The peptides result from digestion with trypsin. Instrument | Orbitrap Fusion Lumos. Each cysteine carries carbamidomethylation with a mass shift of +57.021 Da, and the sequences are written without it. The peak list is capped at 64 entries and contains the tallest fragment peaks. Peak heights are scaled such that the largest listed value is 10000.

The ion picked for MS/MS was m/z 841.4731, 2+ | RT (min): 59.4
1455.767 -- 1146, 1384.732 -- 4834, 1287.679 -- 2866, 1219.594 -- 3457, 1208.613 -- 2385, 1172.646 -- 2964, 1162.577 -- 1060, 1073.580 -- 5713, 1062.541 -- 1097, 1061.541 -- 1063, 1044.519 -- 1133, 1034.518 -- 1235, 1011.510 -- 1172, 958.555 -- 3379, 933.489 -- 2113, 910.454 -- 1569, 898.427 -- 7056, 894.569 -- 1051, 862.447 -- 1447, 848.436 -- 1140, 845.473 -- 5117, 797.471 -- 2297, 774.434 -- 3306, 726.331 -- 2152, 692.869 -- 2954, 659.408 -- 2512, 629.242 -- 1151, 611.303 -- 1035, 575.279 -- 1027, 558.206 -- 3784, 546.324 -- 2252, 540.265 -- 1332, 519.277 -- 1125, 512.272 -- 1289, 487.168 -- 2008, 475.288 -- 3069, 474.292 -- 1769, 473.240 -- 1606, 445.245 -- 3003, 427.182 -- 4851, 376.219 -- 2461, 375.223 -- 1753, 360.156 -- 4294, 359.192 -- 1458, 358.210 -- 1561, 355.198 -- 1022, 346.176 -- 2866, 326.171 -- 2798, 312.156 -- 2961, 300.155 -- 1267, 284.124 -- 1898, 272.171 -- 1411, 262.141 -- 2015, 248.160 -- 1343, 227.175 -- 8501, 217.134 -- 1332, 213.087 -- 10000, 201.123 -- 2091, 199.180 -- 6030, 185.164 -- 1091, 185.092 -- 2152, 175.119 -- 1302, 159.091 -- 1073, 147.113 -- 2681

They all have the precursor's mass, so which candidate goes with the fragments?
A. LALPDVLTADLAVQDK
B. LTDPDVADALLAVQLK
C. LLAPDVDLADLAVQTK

C
Counting the matched b and y ions gives 7 for A, 3 for B and 16 for C.

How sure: very high
Peak identities: 147.113 y1, 248.160 y2, 376.219 y3, 475.288 y4, 546.324 y5, 659.408 y6, 774.434 y7, 845.473 y8, 958.555 y9, 1073.580 y10, 1172.646 y11, 1287.679 y12, 1384.732 y13, 692.869 y13^2+, 1455.767 y14, 227.175 b2, 358.210 y3-H2O, 359.192 y3-NH3, 199.180 a2, 284.124 internal APD, 300.155 internal DLA, 312.156 internal PDV, 427.182 internal PDVD, 540.265 internal PDVDL, 611.303 internal PDVDLA